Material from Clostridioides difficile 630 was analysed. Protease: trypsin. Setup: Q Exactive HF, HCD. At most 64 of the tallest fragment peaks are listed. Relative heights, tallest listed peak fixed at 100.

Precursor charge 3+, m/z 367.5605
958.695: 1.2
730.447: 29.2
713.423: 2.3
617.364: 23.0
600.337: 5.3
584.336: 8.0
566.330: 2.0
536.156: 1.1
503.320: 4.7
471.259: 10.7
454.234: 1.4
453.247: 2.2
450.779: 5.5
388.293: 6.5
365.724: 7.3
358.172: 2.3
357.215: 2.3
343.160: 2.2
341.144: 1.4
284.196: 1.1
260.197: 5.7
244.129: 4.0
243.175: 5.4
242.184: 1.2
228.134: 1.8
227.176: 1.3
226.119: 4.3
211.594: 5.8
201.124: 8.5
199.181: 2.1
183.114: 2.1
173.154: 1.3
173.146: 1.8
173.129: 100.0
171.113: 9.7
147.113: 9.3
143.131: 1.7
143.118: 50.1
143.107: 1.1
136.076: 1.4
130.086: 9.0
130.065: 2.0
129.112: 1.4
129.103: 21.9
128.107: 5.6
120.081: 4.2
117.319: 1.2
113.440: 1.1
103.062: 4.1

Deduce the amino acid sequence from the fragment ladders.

The neutral mass is 1099.660 Da for the 3+ precursor at m/z 367.5605.

y series, C-terminal end first, starting from the mass of water plus a proton (19.018):
y1 147.113: +128.095 = K
y2 260.197: +113.084 = L/I
y3 388.293: +128.096 = K
y4 503.320: +115.027 = D
y5 617.364: +114.044 = N
y6 730.447: +113.083 = L/I
Remaining mass between the last y ion and MH+: 370.22 = residues left unassigned

These steps get as far as <gap 370.22>LNDKLK, leaving the gaps open. Mass does not tell L from I, so L stands for either.

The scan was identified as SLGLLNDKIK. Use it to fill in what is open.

370.22 = SLGL (calculated 370.222)
Total: 1099.660 Da calculated, 1099.660 Da from the precursor.

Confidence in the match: almost certain, 99%
Fragment annotation: 173.13 = a2; 143.12 = internal LG-CO; 730.45 = y6; 617.36 = y5; 129.10 = y1-H2O; 471.26 = internal LNDK; 171.11 = internal LG; 147.11 = y1; 130.09 = y1-NH3; 201.12 = b2; 365.72 = y6++; 388.29 = y3; 260.20 = y2; 450.78 = y8++; 243.18 = y2-NH3; 600.34 = y5-NH3; 503.32 = y4; 244.13 = internal DK; 713.42 = y6-NH3; 357.22 = y6-NH3++; 358.17 = internal NDK; 343.16 = internal LND; 183.11 = b2-H2O; 199.18 = internal LL-CO; 228.13 = internal LN; 227.18 = internal LL; 284.20 = internal LGL